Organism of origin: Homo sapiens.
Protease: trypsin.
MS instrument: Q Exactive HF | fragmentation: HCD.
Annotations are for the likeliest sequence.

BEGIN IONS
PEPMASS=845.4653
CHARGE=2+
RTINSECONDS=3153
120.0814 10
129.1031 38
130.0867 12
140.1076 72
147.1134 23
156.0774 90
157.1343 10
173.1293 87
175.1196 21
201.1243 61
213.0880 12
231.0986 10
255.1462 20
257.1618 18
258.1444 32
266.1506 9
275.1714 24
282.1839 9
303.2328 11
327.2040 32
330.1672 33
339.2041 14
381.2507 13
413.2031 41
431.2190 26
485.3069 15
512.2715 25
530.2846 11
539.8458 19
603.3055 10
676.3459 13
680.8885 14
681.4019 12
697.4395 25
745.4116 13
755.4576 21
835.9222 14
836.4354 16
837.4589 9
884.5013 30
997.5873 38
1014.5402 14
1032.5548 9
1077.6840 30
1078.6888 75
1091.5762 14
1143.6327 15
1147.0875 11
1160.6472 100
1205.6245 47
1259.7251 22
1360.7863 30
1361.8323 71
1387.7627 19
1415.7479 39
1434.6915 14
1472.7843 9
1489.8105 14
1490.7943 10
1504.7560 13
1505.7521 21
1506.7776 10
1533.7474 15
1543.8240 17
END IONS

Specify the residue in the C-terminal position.
K (lysine).

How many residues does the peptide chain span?
The peptide is 14 residues long.

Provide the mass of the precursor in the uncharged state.
Mass (neutral) 1688.916 Da, computed as (m/z − 1.00728) × 2.

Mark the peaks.
129.1031 (y1-H2O), 130.0867 (y1-NH3), 147.1134 (y1), 173.1293 (a2), 201.1243 (b2), 213.0880 (internal ET-H2O), 231.0986 (internal ET), 257.1618 (y2-H2O), 258.1444 (y2-NH3), 275.1714 (y2), 330.1672 (b3), 339.2041 (internal PLQ), 413.2031 (b4-H2O), 431.2190 (b4), 485.3069 (y4), 512.2715 (b5-H2O), 530.2846 (b5), 603.3055 (b10++), 680.8885 (y11++), 745.4116 (y12++), 755.4576 (y6), 884.5013 (y7), 997.5873 (y8), 1091.5762 (b9), 1143.6327 (y9-NH3), 1160.6472 (y9), 1205.6245 (b10), 1259.7251 (y10), 1360.7863 (y11), 1387.7627 (a12), 1415.7479 (b12), 1472.7843 (y12-NH3), 1489.8105 (y12), 1543.8240 (b13)

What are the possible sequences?
SLETVYLERNPLQK
How sure: near certain

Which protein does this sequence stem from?
Protein phosphatase 1 regulatory subunit 7 (PPP1R7, Q15435), residues 322 to 335.

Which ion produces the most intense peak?
For m/z 1160.6472, the assignment is y9: the last 9 residues (YLERNPLQK), charge 1+.